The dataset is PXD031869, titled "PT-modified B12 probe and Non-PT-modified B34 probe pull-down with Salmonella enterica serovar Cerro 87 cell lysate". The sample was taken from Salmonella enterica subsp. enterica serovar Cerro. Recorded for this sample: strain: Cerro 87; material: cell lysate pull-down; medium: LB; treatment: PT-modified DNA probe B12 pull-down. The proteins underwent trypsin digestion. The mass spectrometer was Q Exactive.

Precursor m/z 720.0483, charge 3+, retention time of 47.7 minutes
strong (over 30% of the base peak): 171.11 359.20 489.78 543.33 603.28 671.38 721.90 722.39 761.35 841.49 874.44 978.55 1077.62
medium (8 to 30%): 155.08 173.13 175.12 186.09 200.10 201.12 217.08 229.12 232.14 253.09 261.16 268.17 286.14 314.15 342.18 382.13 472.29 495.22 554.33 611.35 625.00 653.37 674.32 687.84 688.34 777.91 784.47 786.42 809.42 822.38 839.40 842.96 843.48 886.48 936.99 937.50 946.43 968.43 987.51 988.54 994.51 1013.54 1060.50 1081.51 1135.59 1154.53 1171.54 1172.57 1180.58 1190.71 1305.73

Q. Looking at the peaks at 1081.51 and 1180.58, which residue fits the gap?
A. The gap amounts to 99.07; the matching residue is valine (V) at residue mass 99.07.

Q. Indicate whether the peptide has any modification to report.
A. No, nothing to report.

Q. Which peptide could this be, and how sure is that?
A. GLDTSIEHDIVHGLQALPSR
Confidence: 99%

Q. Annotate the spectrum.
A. {"y_8": 841.49, "y_9": 978.55, "y_6": 671.38, "y_3": 359.20, "y_13^2+i": 722.39, "y_9^2": 489.78, "y_5": 543.33, "y_13^2": 721.90, "y_10": 1077.62, "b_2": 171.11, "y_1": 175.12, "y_18^2": 994.51, "y_7": 784.47, "y_16^2": 886.48, "b_11": 1180.58, "y_14^2": 786.42, "b_3": 286.14, "y_17^2+i": 937.50, "internal DT": 217.08, "internal HD": 253.09, "y_12": 1305.73, "y_4": 472.29, "y_15^2": 842.96, "internal SI-CO": 173.13, "internal SI": 201.12, "y_3-NH3": 342.18, "b_9": 968.43, "y_11": 1190.71, "b_10": 1081.51, "y_12^2": 653.37, "internal EHD": 382.13, "y_17^2": 936.99, "internal IEHD": 495.22, "internal LD": 229.12, "b_13^2+i": 688.34, "y_14-NH3^2": 777.91, "b_13^2": 687.84, "y_17^3": 625.00, "internal QA": 200.10}